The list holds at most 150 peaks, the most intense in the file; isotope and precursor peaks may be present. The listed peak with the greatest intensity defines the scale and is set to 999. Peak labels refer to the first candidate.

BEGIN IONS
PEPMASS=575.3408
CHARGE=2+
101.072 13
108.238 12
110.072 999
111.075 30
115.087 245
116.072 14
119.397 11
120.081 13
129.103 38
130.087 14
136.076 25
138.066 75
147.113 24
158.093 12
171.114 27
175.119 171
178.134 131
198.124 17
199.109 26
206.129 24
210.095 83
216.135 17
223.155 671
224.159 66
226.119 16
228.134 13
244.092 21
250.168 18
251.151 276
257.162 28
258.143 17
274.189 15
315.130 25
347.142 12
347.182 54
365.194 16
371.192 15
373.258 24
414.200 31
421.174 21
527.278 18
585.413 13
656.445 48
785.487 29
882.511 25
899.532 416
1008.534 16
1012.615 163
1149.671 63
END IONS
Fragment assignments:
110.072 → imm H
111.075 → imm H 13C
158.093 → y1-17
171.114 → internal-AV
175.119 → y1
223.155 → a2
224.159 → a2 13C
228.134 → internal-IN
244.092 → internal-NE
251.151 → b2
257.162 → y2-17
274.189 → y2
315.130 → internal-NEA
347.182 → b3-18
365.194 → b3
373.258 → y3
414.200 → internal-NEAV
585.413 → y5
656.445 → y6
785.487 → y7
882.511 → y8-17
899.532 → y8
1012.615 → y9
1149.671 → p
Best match: HINEAVLVVR - 99%
Modified residues: none | Theoretical neutral mass: 1148.6666 Da | Matched intensity: 78% | Bonds covered: 8 of 9 | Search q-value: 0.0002 | Protein: Hcp1 family type VI secretion system effector (H16_A0654, Q0KDW9) | Taxon: Cupriavidus necator | Order not fixed by the main ion series: V6-L7

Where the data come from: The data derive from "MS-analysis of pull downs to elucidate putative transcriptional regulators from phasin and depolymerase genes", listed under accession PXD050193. Species of origin: Cupriavidus necator H16. The sample: strain: Re2058/pCB113 (derived from H16); material: promoter pull-down eluate from crude protein extract; medium: mineral salts medium with canola oil and urea; treatment: promoter DNA pull-down. Protein digestion was performed with trypsin. Instrument used: Q Exactive HF. Processing: isotope clusters collapsed and converted to charge 1; other peaks left as measured.